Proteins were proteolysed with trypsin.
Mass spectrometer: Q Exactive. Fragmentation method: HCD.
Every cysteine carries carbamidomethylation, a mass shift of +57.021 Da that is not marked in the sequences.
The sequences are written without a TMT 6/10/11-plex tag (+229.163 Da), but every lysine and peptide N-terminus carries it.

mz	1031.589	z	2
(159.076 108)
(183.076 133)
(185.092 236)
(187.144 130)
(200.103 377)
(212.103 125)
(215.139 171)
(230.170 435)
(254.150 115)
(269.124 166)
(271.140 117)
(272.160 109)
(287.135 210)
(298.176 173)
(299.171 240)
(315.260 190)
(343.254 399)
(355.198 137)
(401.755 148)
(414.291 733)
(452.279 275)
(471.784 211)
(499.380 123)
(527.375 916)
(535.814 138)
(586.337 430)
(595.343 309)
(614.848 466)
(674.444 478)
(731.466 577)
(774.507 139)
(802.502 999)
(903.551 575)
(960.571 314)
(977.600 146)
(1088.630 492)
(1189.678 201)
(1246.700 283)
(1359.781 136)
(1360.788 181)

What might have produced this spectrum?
{"IAIFGATGQTGLTTLAQAV": "99%"}

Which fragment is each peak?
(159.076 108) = TG internal
(183.076 133) = none
(185.092 236) = none
(187.144 130) = LT-CO internal
(200.103 377) = AQ internal
(212.103 125) = none
(215.139 171) = LT internal
(230.170 435) = tag ion
(254.150 115) = TGL-H2O internal
(269.124 166) = TGQ-H2O internal
(271.140 117) = AQA internal
(272.160 109) = TGL internal
(287.135 210) = TGQ internal
(298.176 173) = none
(299.171 240) = y(3)-H2O
(315.260 190) = a(1)
(343.254 399) = b(1)
(355.198 137) = none
(401.755 148) = none
(414.291 733) = b(2)
(452.279 275) = none
(471.784 211) = none
(499.380 123) = a(3)
(527.375 916) = b(3)
(535.814 138) = none
(586.337 430) = none
(595.343 309) = none
(614.848 466) = none
(674.444 478) = b(4)
(731.466 577) = b(5)
(774.507 139) = a(6)
(802.502 999) = b(6)
(903.551 575) = b(7)
(960.571 314) = b(8)
(977.600 146) = none
(1088.630 492) = b(9)
(1189.678 201) = b(10)
(1246.700 283) = b(11)
(1359.781 136) = b(12)
(1360.788 181) = b(12) isotope

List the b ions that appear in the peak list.
b1, b2, b3, b4, b5, b6, b7, b8, b9, b10, b11 and b12.

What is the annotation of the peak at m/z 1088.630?
The peak at m/z 1088.630 comes from b(9), that is, the first 9 residues (IAIFGATGQ), charge 1+.

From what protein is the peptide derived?
Flavin reductase (NADPH) (BLVRB, P30043), residues 6 to 24.

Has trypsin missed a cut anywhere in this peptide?
Count: 0.